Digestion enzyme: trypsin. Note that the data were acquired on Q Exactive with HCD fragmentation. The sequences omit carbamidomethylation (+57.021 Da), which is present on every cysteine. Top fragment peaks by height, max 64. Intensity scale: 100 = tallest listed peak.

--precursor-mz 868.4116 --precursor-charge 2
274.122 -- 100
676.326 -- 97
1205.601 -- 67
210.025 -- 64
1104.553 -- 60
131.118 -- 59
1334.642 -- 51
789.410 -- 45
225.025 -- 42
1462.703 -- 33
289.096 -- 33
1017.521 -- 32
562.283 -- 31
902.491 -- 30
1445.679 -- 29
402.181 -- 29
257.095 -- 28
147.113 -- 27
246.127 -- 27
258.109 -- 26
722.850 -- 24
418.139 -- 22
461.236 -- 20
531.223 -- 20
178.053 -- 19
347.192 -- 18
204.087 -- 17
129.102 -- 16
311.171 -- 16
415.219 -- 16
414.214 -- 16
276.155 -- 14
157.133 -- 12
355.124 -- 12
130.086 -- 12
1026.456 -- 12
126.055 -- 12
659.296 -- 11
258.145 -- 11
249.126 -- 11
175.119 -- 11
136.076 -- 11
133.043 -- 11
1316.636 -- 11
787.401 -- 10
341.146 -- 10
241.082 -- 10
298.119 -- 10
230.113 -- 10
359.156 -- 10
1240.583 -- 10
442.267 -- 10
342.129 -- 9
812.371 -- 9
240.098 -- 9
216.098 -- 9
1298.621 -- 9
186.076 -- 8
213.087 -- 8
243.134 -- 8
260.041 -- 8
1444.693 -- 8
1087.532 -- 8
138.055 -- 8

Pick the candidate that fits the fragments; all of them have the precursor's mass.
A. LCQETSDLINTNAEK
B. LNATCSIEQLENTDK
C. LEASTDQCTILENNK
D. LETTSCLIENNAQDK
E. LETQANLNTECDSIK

Option A. How many b and y ions does each candidate match? 16 for A, 1 for B, 2 for C, 3 for D and 2 for E.

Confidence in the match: 99%
Assigned peaks: 147.113 [y1], 276.155 [y2], 347.192 [y3], 461.236 [y4], 562.283 [y5], 676.326 [y6], 789.410 [y7], 902.491 [y8], 1017.521 [y9], 1104.553 [y10], 1205.601 [y11], 1334.642 [y12], 1462.703 [y13], 274.122 [b2], 402.181 [b3], 531.223 [b4], 129.102 [y1-H2O], 130.086 [y1-NH3], 258.145 [y2-H2O], 659.296 [y6-NH3], 1087.532 [y10-NH3], 1316.636 [y12-H2O], 1444.693 [y13-H2O], 1445.679 [y13-NH3], 722.850 [y13-H2O(2+)], 246.127 [a2], 216.098 [internal NT], 230.113 [internal QE-CO], 240.098 [internal QE-H2O], 258.109 [internal QE], 289.096 [internal CQ], 341.146 [internal QET-H2O], 359.156 [internal QET], 418.139 [internal CQE], 442.267 [internal LINT], 133.043 [immonium C(cam)]